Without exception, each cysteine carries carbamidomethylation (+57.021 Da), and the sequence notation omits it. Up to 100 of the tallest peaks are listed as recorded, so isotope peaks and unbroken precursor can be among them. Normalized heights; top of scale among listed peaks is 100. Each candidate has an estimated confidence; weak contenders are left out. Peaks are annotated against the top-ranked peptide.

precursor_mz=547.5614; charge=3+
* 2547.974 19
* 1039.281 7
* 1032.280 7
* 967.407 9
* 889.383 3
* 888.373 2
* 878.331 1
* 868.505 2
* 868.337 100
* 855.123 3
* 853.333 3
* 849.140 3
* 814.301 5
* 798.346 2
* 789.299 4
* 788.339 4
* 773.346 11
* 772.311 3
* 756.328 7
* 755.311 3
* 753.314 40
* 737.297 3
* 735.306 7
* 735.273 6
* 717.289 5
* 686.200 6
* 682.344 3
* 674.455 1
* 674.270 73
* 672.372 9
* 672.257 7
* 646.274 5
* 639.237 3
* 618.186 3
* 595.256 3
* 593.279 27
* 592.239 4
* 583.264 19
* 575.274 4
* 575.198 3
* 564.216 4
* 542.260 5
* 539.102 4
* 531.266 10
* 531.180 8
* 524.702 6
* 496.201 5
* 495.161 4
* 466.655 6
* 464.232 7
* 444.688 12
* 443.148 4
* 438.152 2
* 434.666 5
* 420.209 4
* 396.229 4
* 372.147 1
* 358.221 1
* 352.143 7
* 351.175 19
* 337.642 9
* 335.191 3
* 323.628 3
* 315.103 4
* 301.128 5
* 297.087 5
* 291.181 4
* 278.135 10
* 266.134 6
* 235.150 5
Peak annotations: 868.337 -> y_7 | 674.270 -> b_5 | 753.314 -> y_6 | 593.279 -> y_5 | 351.175 -> b_3 | 444.688 -> b_7(2+) | 773.346 -> b_6 | 967.407 -> y_8 | 337.642 -> b_5(2+) | 464.232 -> y_4 | 735.306 -> y_6-H2O | 756.328 -> b_6-NH3 | 524.702 -> b_8(2+) | 646.274 -> a_5 | 434.666 -> y_7(2+) | 564.216 -> y_9(2+) | 575.274 -> y_5-H2O | 889.383 -> b_7 iso1 | 335.191 -> y_3 | 888.373 -> b_7
Best match: VHNYCVDCEETSK [99%]
Modifications: only the fixed ones
Molecular formula: C66H101N19O26S2
Monoisotopic mass: 1639.6607 Da
Error: +1.0 ppm
Intensity explained: 58%
Cleavages seen: 8 of 12
Measured neutral mass: 1639.662 Da

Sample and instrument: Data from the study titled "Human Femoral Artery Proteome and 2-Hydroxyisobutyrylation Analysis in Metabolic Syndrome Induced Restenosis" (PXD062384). The sample is from Homo sapiens. Proteins were subjected to digestion with trypsin. Instrument: timsTOF Pro. These are deconvoluted peaks, so an ion of higher charge, the precursor included, can appear at its 1+ m/z.